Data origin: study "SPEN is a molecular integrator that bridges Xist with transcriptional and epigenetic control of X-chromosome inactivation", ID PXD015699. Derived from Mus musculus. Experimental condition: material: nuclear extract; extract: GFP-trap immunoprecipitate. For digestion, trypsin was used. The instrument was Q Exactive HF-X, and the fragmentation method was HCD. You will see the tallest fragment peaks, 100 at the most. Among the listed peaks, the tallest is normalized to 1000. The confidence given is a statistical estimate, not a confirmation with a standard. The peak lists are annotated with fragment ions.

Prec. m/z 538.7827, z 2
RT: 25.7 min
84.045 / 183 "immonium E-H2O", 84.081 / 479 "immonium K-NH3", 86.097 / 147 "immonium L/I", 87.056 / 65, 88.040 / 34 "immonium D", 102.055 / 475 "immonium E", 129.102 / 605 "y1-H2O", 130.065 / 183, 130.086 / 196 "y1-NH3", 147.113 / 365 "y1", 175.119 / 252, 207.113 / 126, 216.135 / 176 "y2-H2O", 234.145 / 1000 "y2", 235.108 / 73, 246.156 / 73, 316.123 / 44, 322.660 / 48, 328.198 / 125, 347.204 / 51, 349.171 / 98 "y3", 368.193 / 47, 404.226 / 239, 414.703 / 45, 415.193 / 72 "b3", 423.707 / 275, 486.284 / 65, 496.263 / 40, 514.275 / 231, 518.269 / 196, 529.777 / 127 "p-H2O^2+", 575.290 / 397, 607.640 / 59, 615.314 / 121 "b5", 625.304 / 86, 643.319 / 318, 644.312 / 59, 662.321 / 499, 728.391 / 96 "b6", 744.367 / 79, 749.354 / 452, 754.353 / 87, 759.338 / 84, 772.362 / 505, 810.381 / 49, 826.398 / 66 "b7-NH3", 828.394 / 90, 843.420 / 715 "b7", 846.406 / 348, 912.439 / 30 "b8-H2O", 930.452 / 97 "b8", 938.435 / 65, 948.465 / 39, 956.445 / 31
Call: REEISLDSK
Posterior probability: 0.98
Calculated mass: 1075.5510 Da
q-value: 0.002
From protein: M-phase phosphoprotein 8 (Mphosph8, Q3TYA6)
Location: 467-475
Protein's organism: Mus musculus
Stretches of unproven order: R1-E3, I4-S5